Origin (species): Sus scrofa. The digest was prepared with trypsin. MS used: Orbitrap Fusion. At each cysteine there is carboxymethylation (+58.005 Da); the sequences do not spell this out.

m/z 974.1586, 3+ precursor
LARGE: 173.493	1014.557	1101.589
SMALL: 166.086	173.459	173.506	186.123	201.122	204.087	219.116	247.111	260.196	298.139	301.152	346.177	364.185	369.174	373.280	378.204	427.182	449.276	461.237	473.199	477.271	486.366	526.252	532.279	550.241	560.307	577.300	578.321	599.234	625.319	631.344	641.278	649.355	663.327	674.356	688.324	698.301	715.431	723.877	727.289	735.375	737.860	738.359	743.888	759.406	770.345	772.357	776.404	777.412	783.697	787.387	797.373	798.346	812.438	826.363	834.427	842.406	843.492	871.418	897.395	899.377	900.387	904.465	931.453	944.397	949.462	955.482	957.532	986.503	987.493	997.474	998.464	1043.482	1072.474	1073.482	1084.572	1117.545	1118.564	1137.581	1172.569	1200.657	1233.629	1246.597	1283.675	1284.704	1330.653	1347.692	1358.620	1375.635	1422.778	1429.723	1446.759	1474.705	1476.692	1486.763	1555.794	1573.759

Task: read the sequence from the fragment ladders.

The precursor at m/z 974.1586, charge 3+, has a neutral mass of 2919.454 Da.

Here is the y series, read from the C-terminus and starting from water plus a proton (19.018):
y2 260.196: +241.178 = perhaps K + L/I (order unknown)
y3 373.280: +113.084 = L/I
y4 486.366: +113.086 = L/I
y6 715.431: +229.065 = perhaps D + N (order unknown)
y7 843.492: +128.061 = Q
y8 957.532: +114.040 = N
y9 1014.557: +57.025 = G
y10 1101.589: +87.032 = S
y11 1200.657: +99.068 = V
y12 1347.692: +147.035 = M(+15.99)
y13 1446.759: +99.067 = V
From the last y ion to the intact peptide (MH+): 1473.70 = an unassigned stretch

Series: b; read from: N-terminus; start: a proton (1.007):
b2 201.122: +200.115 = perhaps L/I + S, or T + V (order unknown)
b3 364.185: +163.063 = Y
b4 477.271: +113.086 = L/I
b5 578.321: +101.050 = T
b6 649.355: +71.034 = A
b7 777.412: +128.057 = Q
b8 834.427: +57.015 = G
b9 949.462: +115.035 = D
b11 1117.545: +168.083 = perhaps A + P (order unknown)
b12 1246.597: +129.052 = E
b13 1375.635: +129.038 = E
b14 1474.705: +99.070 = V
b15 1573.759: +99.054 = V

Reading, N- to C-terminus: <200.115>YLTAQGD<168.083>EEVVM[Oxidation]VSGNQ<229.065>LL<241.178> (unresolved stretches are given as masses). Leu and Ile weigh the same, so both are written L.

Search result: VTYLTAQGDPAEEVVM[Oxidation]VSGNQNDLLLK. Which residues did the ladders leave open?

- VT: calculated 200.116, observed 200.115
- PA: calculated 168.090, observed 168.083
- ND: calculated 229.070, observed 229.065
- LK: calculated 241.179, observed 241.178
Peptide mass: 2919.454 Da (calculated).

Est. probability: 0.99
Fragment annotation: {"201.122": "b2+", "219.116": "internal-VM[Oxidation]-CO", "247.111": "internal-VM[Oxidation]", "260.196": "y2+", "298.139": "internal-PAE", "301.152": "internal-TAQ", "346.177": "b3-H2O+", "364.185": "b3+", "373.280": "y3+", "378.204": "internal-TYL", "427.182": "internal-PAEE", "449.276": "a4+", "477.271": "b4+", "486.366": "y4+", "526.252": "internal-PAEEV", "560.307": "b5-H2O+", "578.321": "b5+", "625.319": "internal-PAEEVV", "631.344": "b6-H2O+", "649.355": "b6+", "674.356": "y12++", "715.431": "y6+", "723.877": "y13++", "759.406": "b7-H2O+", "777.412": "b7+", "834.427": "b8+", "843.492": "y7+", "931.453": "b9-H2O+", "949.462": "b9+", "957.532": "y8+", "986.503": "y18++", "1014.557": "y9+", "1084.572": "y10-NH3+", "1101.589": "y10+", "1117.545": "b11+", "1200.657": "y11+", "1246.597": "b12+", "1330.653": "y12-NH3+", "1347.692": "y12+", "1358.620": "b13-NH3+", "1375.635": "b13+", "1429.723": "y13-NH3+", "1446.759": "y13+", "1474.705": "b14+", "1573.759": "b15+"}